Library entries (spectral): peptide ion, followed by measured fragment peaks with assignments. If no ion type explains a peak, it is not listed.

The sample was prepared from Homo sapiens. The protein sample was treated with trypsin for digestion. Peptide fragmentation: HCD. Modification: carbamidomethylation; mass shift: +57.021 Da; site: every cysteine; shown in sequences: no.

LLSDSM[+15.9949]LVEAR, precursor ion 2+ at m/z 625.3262
173.1283	4	internal-LS-CO
175.0711	2	internal-SD-CO
175.1187	11	y1
183.1124	3	internal-LS-H2O
199.1802	97	a2
201.1230	30	internal-LS
203.0660	5	internal-SD
227.1750	34	b2
229.1159	6	internal-VE
235.0746	4	internal-SM[+15.9949]
246.1557	27	y2
272.0880	2	internal-SDS-H2O
290.0977	3	internal-SDS
298.1388	2	internal-LSD-H2O
314.2061	5	b3
316.1505	2	internal-LSD
348.1597	3	internal-SM[+15.9949]L
350.1009	2	internal-DSM[+15.9949]
357.1845	2	y3-H2O
375.1979	25	y3
411.2149	6	y7^2
429.2361	2	b4
437.1326	2	internal-SDSM[+15.9949]
474.2664	24	y4
480.2435	4	y9-CH4SO^2
503.2318	5	y9-H2O^2
512.2421	2	y9^2
559.7792	3	y10-H2O^2
568.7836	3	y10^2
587.3504	28	y5
616.3229	3	prec-H2O^2
645.2904	2	b6-H2O
663.3016	2	b6
670.3893	7	y6-CH4SO
734.3862	10	y6
757.4186	23	y7-CH4SO
804.3856	2	y7-NH3
821.4156	25	y7
872.4440	15	y8-CH4SO
936.4434	19	y8
959.4769	93	y9-CH4SO
1005.4625	7	y9-H2O
1023.4755	100	y9
1072.5592	6	y10-CH4SO
1136.5608	8	y10
Confidence: secure, 99%

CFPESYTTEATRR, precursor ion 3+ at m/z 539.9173
102.0556	6	immonium E
112.0875	7	immonium R-NH3
120.0814	30	immonium F
133.0435	22	a1
136.0762	24	immonium Y
158.0923	3	y1-NH3
175.1195	37	y1
189.0878	4	internal-ES-CO
199.0717	2	internal-ES-H2O
199.1082	23	internal-PE-CO
217.0811	4	internal-ES
227.1027	20	internal-PE
280.1118	100	a2
296.1236	3	internal-PES-H2O
308.1077	4	b2
314.1346	9	internal-PES
417.7254	3	y7^2
477.1970	2	internal-PESY
486.2785	6	y4-NH3
499.2574	3	y8^2
503.3083	2	y4
542.7748	28	y9^2
598.2863	6	y10-H2O^2
607.2956	20	y10^2
615.3198	8	y5-NH3
647.3085	8	y11-NH3^2
655.8214	96	y11^2
716.3667	8	y6-NH3
834.4373	3	y7
980.4807	6	y8-NH3
Confidence: secure, 99%

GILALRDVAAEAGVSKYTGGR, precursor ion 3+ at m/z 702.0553
136.0759	2	immonium Y
143.0817	2	internal-AA
143.1180	17	a2
171.1130	9	b2
173.0926	1	internal-AE-CO
175.1192	6	y1
183.0770	1	internal-AE-H2O
198.1238	2	internal-SK-H2O
201.0872	7	internal-AE
216.1343	20	internal-SK
228.1345	1	internal-AGV
242.1491	2	internal-VAA
244.1309	2	internal-GVS
272.1263	5	internal-AAE
284.1967	9	b3
289.1620	5	y3
332.6737	2	y6-NH3^2
341.1882	5	y6^2
355.2340	2	b4
375.6960	1	y7-H2O^2
384.7033	20	y7^2
390.2091	21	y4
419.7614	1	b8^2
434.2376	9	y8^2
455.2803	7	b9^2
462.7481	20	y9^2
490.7988	6	b10^2
498.2675	35	y10^2
553.2738	67	y5
553.7845	2	y11-H2O^2
562.7924	6	y11^2
590.8351	2	b12^2
598.3093	6	y12^2
610.3416	2	b13-H2O^2
619.3526	5	b13^2
633.8237	1	y13^2
645.3542	6	y19^3
681.3670	27	y6
683.3651	5	y14^2
696.0478	13	prec-H2O^3
739.4469	11	b7
750.3878	4	y7-H2O
751.3754	2	y7-NH3
768.3997	100	y7
810.5240	1	a8
838.5135	13	b8
848.9661	2	b17-H2O^2
866.9562	1	y17-NH3^2
867.4715	17	y8
875.4658	5	y17^2
875.9637	6	y17^2 iso1
881.5565	2	a9
902.4756	2	y18-NH3^2
907.4667	2	y9-NH3
909.5493	21	b9
910.9839	13	y18^2
924.4888	44	y9
952.5971	5	a10
967.5281	17	y19^2
980.5921	26	b10
995.5308	25	y10
1109.6321	38	b11
1124.5708	8	y11
1180.6704	9	b12
1195.6074	4	y12
1237.6925	34	b13
1336.7538	13	b14
Confidence: secure, 99%

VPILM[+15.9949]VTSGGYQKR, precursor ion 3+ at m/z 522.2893
136.0755	22	immonium Y
169.1333	19	a2
173.1281	21	internal-VT-CO
175.1189	51	y1
183.1490	65	internal-PI-CO
197.1285	26	b2
199.1801	11	internal-IL-CO
201.1227	18	internal-VT
211.1438	33	internal-PI
227.1743	4	internal-IL
261.1254	19	internal-LM[+15.9949]
303.2133	11	y2
310.2134	10	b3
324.2275	11	internal-PIL
326.1817	5	y5^2
354.6931	15	y6^2
360.1928	4	internal-LM[+15.9949]V
374.2109	5	internal-ILM[+15.9949]
398.2087	19	y7^2
423.2973	5	b4
431.2707	17	y3
448.7319	20	y8^2
471.2632	22	internal-PILM[+15.9949]
489.2652	100	y9-H2O^2
498.2655	19	y9^2
539.7878	25	y10-CH4SO^2
570.3289	22	b5
571.7836	38	y10^2
594.3364	6	y4
596.3275	45	y11-CH4SO^2
628.3270	71	y11^2
651.3578	20	y5
652.8710	27	y12-CH4SO^2
684.8683	22	y12^2
685.3669	25	y12^2 iso1
701.3944	16	y13-CH4SO^2
733.3953	43	y13^2
795.4095	88	y7
896.4578	60	y8
995.5239	34	y9
Confidence: secure, 99%